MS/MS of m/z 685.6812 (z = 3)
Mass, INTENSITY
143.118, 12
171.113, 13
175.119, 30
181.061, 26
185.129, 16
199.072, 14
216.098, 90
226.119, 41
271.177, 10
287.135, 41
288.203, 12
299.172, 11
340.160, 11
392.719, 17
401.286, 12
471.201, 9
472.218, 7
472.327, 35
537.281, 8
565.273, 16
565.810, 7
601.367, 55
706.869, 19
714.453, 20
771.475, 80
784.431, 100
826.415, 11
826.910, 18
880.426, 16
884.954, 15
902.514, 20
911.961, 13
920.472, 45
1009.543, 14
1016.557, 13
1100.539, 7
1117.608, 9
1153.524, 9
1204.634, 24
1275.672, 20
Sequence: SQAVQEHASTNMGLEAIIR (secure)
Mods: none | Chemical formula: C85H143N27O30S | Theoretical neutral mass: 2054.0215 Da | Precursor mass error: +0.1 ppm | Share of listed intensity explained: 71% | Bond coverage: 15 of 18 | Protein match: Nuclear receptor corepressor 2 (Ncor2, Q9WU42) | Organism: Mus musculus | Neutral mass: 2054.022 Da | Residues the ladder does not order: S1-Q2, V4-E6
Annotation: 143.12 = internal AV-CO, 171.11 = internal AV, 175.12 = y1, 185.13 = internal AI, 199.07 = b2-NH3, 216.10 = b2, 271.18 = y2-NH3, 287.14 = b3, 288.20 = y2, 299.17 = internal QAV, 401.29 = y3, 472.33 = y4, 601.37 = y5, 706.87 = y13^2, 714.45 = y6, 771.48 = y7, 826.42 = y15-H2O^2, 826.91 = y15-NH3^2, 884.95 = y16^2, 902.51 = y8, 911.96 = y17-NH3^2, 920.47 = y17^2, 1016.56 = y9, 1117.61 = y10, 1153.52 = b11, 1204.63 = y11, 1275.67 = y12
Apparently also in the isolation window: NPQMPQYTSPQPGSALSPR, charge 3, m/z 686.00; its peaks: 340.16 = b3, 471.20 = b4, 784.43 = y8, 1009.54 = y10

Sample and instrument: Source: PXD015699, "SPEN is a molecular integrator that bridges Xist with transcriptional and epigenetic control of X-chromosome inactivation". The sample derives from Mus musculus. Recorded for this sample: material: nuclear extract; extract: GFP-trap immunoprecipitate. Protease for the digest: trypsin. MS2 spectra: HCD, acquired on Q Exactive HF-X.